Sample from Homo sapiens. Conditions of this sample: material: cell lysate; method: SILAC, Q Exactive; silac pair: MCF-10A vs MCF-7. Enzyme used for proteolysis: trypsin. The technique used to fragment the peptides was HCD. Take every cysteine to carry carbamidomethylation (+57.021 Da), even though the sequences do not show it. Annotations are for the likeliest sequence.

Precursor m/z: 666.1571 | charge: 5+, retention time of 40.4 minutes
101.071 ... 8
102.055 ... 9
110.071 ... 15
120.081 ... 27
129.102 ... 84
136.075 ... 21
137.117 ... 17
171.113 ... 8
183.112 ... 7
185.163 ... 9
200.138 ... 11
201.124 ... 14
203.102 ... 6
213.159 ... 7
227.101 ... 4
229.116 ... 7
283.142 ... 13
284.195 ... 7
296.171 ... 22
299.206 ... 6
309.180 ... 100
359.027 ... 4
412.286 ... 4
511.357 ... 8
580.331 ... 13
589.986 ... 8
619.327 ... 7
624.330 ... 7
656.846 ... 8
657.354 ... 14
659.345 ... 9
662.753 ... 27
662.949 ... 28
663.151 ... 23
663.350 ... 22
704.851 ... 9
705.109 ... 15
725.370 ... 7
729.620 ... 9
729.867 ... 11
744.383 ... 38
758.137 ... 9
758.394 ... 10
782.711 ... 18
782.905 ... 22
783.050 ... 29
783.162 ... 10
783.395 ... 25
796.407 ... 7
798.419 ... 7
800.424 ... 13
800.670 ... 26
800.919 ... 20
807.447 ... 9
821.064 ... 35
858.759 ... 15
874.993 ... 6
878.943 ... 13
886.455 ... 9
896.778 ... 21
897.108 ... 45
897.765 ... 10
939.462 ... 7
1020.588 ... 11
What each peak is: 296.17: y4++, 580.33: y10++, 624.33: y16+++, 725.37: y19+++ +TSD, 744.38: y20+++ +G, 782.71: y21+++ +D, 821.06: y22+++ +D, 858.76: y23+++ +I, 896.78: y24+++ +N, 939.46: y25+++ +K, 200.14: b2 +KA, 299.21: b3 +V, 412.29: b4 +I, 511.36: b5 +V, 800.42: y14-H2O++, 800.92: y14-NH3++, 183.11: b2-NH3, 798.42: b15-NH3++, 662.75: p-NH3^5, 284.20: internal-AVI, 110.07: Imm-H, 136.08: Imm-Y, 662.95: p-NH3^5 13C, 663.15: p-NH3^5 13C2, 663.35: p-NH3^5 13C3, 783.05: y21+++ 13C, 897.11: y24+++ 13C
Ranking:
  KAVIVKNIDDGTSDRPYSHALVAGIDRYPR: 90%
Elemental formula: C146H236N44O45 | Theoretical neutral mass: 3325.7531 Da | Matched intensity: 45% | Protein match: Large ribosomal subunit protein eL27 (RPL27, P61353) | Observed mass: 3325.749 Da | Order not fixed by the main ion series: K1-A2, T12-D14, R15-A20, L21-D26, R27-R30